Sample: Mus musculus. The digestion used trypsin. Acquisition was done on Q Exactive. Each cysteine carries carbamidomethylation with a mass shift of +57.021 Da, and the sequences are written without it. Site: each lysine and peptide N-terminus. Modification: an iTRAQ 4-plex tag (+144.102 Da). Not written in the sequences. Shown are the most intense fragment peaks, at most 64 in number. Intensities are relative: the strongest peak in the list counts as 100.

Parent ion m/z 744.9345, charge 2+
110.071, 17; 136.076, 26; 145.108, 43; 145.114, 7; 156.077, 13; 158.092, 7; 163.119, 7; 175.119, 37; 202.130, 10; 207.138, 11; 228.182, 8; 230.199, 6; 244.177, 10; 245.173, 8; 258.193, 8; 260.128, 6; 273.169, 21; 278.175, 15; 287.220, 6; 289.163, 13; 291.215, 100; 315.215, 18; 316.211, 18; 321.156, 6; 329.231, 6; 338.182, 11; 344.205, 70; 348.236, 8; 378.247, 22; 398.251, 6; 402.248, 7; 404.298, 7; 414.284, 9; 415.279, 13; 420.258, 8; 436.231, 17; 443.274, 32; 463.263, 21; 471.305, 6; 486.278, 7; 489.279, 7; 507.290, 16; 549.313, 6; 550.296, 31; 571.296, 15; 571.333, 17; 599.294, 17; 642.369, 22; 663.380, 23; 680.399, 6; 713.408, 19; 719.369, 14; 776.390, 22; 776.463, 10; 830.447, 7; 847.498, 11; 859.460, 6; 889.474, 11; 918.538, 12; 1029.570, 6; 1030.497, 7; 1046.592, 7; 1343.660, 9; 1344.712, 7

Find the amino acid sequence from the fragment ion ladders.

The precursor at m/z 744.9345, charge 2+, has a neutral mass of 1487.854 Da.

y ladder as read from the C-terminus, with water plus a proton (19.018) as the base:
y1 291.215: +272.197 = K(+144.10)
y3 463.263: +172.048 = a gap that fits D + G (order open)
y4 550.296: +87.033 = S
y5 663.380: +113.084 = L/I
y6 776.463: +113.083 = L/I
y7 847.498: +71.035 = A
y8 918.538: +71.040 = A
y9 1046.592: +128.054 = Q
The whole peptide (MH+) lies 442.27 above the last y ion, matching a gap (residues unknown)

b series read N-terminus first; origin at a proton (1.007):
b1 202.130: +201.123 = G with the terminal +144.10
b2 273.169: +71.039 = A
b3 344.205: +71.036 = A
b4 443.274: +99.069 = V
b5 571.333: +128.059 = Q
b6 642.369: +71.036 = A
b7 713.408: +71.039 = A

These singly charged ions give only part of the sequence: GAAVQAALLS<172.048>K. Read L as L or I.

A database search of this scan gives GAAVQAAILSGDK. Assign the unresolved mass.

Gap 172.048 -> GD (172.048)
The peptide's calculated mass is 1487.855 Da.

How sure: 99%
Peak assignments: cleaved tag at 145.108 | b1 at 202.130 | a2 at 245.173 | b2 at 273.169 | y1 at 291.215 | a3 at 316.211 | b3 at 344.205 | a4 at 415.279 | b4 at 443.274 | y3 at 463.263 | y4 at 550.296 | b5 at 571.333 | b6 at 642.369 | y5 at 663.380 | b7 at 713.408 | y6 at 776.463 | y7 at 847.498 | y8 at 918.538 | y9-NH3 at 1029.570 | y9 at 1046.592